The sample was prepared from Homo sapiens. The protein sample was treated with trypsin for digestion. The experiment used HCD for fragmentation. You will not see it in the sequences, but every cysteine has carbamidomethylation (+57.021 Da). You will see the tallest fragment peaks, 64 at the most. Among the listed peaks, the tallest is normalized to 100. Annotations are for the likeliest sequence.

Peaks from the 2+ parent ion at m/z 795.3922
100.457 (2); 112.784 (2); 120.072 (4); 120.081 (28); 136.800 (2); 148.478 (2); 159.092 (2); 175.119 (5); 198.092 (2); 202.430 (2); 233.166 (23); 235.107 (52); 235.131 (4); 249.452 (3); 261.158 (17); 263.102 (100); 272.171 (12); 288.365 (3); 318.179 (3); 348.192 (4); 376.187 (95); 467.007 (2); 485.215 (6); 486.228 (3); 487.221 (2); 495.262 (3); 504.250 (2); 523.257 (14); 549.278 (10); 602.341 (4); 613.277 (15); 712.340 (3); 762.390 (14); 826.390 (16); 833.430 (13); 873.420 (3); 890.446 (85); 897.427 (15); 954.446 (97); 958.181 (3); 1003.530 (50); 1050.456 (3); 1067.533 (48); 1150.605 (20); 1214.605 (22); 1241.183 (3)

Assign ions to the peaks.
[(263.102, "b2"), (954.446, "y8"), (376.187, "b3"), (890.446, "y8-64"), (235.107, "a2"), (1003.530, "y9-64"), (1067.533, "y9"), (120.081, "Imm-F"), (233.166, "int(FL-28)"), (1214.605, "y10"), (1150.605, "y10-64"), (261.158, "int(FL)"), (826.390, "y6"), (897.427, "y7"), (613.277, "y4"), (762.390, "y6-64"), (523.257, "b4"), (833.430, "y7-64"), (549.278, "y4-64"), (485.215, "y3"), (175.119, "y1"), (348.192, "a3"), (712.340, "y5"), (495.262, "a4"), (318.179, "int(FLG)")]

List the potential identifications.
DFLFLGANVQYM[Oxidation]R
Reliability: confident

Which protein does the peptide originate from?
Lipopolysaccharide-binding protein (LBP, P18428), residues 468 to 480.

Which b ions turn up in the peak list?
b2, b3 and b4.

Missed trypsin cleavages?
The peptide contains none.

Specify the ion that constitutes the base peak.
At m/z 263.102 the ion is b2, which denotes the first 2 residues (DF), charge 1+.